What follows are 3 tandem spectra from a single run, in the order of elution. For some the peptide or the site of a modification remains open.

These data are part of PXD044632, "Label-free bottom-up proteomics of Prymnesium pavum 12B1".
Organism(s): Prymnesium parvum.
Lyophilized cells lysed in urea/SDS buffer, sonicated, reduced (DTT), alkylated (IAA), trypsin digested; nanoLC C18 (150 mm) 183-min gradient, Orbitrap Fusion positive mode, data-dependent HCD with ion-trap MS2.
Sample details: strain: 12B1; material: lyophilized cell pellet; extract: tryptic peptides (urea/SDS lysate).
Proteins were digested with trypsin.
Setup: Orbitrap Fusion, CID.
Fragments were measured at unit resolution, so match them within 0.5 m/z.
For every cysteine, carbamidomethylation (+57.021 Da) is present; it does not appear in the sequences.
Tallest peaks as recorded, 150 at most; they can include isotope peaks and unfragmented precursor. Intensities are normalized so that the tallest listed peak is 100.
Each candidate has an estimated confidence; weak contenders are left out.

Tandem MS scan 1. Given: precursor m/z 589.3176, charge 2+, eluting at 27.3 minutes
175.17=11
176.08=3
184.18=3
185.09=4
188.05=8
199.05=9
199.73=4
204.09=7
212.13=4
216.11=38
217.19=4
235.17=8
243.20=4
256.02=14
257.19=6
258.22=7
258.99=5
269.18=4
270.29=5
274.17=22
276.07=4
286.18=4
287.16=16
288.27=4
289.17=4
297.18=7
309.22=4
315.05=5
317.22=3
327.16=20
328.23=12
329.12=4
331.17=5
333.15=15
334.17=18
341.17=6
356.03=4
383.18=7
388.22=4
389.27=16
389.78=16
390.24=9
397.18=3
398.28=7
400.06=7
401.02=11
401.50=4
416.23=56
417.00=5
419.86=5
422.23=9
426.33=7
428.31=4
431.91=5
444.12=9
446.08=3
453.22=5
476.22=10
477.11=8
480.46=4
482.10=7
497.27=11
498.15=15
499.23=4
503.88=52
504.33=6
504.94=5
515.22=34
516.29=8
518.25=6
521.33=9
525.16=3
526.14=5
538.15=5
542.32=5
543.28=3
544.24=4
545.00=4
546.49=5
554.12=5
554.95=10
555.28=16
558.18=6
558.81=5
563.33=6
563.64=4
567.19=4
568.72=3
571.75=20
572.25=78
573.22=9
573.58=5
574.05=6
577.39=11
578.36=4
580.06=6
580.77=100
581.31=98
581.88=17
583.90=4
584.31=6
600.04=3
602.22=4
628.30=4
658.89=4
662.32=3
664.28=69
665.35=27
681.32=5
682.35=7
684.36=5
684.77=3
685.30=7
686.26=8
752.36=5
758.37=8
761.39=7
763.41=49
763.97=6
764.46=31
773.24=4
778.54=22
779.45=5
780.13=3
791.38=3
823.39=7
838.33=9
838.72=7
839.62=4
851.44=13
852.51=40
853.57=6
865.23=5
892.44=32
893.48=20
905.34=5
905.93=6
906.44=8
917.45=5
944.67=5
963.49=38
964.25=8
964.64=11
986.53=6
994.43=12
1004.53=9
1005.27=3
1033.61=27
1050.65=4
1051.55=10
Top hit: none found
Neutral mass: 1176.621 Da

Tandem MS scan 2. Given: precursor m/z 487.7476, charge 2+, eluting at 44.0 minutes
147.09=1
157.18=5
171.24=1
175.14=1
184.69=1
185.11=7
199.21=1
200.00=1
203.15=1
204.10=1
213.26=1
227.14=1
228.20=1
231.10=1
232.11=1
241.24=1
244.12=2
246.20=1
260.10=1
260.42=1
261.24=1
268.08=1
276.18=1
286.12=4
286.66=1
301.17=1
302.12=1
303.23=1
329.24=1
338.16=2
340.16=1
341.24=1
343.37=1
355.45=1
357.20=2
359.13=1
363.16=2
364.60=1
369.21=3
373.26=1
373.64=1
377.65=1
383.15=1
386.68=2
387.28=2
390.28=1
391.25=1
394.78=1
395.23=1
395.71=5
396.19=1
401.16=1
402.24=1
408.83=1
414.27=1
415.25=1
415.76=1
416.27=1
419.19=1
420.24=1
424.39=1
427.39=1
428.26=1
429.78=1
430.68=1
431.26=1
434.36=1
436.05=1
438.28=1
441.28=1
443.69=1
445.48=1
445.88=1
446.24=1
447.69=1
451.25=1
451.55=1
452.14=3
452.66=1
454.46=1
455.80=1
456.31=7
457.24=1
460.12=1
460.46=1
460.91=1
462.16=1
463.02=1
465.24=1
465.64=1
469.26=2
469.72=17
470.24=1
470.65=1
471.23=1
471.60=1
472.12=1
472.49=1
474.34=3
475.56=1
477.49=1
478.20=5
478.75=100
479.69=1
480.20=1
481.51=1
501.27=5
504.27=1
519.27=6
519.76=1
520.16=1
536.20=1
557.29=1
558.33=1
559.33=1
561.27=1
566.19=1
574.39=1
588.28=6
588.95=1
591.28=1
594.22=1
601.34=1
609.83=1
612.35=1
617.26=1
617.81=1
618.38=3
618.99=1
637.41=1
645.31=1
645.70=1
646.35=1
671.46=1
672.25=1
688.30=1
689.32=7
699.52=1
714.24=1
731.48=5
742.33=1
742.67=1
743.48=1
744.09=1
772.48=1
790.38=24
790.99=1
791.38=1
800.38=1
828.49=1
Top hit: no confident match
Neutral mass: 973.481 Da

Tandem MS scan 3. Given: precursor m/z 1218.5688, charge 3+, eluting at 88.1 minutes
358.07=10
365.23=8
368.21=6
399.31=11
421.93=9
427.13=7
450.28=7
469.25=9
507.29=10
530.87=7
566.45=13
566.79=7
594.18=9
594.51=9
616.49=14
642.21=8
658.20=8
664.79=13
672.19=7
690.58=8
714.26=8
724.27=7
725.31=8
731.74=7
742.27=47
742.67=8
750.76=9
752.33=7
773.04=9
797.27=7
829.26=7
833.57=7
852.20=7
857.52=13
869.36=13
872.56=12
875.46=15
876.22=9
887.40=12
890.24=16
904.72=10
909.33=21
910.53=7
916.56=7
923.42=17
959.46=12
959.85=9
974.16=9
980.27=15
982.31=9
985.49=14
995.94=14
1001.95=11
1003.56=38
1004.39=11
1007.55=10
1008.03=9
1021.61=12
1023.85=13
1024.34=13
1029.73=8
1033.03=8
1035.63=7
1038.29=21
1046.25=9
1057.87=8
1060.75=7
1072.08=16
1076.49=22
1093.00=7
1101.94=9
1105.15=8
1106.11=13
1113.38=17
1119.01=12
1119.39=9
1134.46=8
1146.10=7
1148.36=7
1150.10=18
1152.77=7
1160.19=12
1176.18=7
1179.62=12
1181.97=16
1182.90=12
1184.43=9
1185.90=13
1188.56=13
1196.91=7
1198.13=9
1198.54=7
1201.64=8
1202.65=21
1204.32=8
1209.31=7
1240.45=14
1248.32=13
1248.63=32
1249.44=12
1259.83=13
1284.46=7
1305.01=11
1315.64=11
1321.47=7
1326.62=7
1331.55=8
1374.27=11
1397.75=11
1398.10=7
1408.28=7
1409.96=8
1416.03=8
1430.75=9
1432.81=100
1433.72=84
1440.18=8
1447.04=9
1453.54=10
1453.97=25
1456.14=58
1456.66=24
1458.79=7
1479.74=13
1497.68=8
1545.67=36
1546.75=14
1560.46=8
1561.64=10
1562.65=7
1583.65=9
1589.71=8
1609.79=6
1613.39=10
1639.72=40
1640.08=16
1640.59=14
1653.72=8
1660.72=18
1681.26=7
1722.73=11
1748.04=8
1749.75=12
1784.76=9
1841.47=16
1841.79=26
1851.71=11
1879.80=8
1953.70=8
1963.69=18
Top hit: MAAPGSGAVPSASAGAAVGEPAGVSASGGAGGGEDLDAELQR via the M+1 peak
ID confidence: fairly high, 90%
Modified residues: none | Neutral mass: 3652.685 Da (M+1 peak)
Explained peaks: 616.49 (y5) | 959.46 (y8) | 1202.65 (y11) | 1007.55 (y22++) | 1072.08 (y23++) | 1150.10 (y25++) | 1185.90 (y26++) | 1456.14 (y33++) | 1613.39 (y37++) | 742.27 (b9) | 1639.72 (b20) | 904.72 (b22++) | 1105.15 (b27++) | 724.27 (b9-H2O) | 1545.67 (b38-H2O++) | 1326.62 (a17)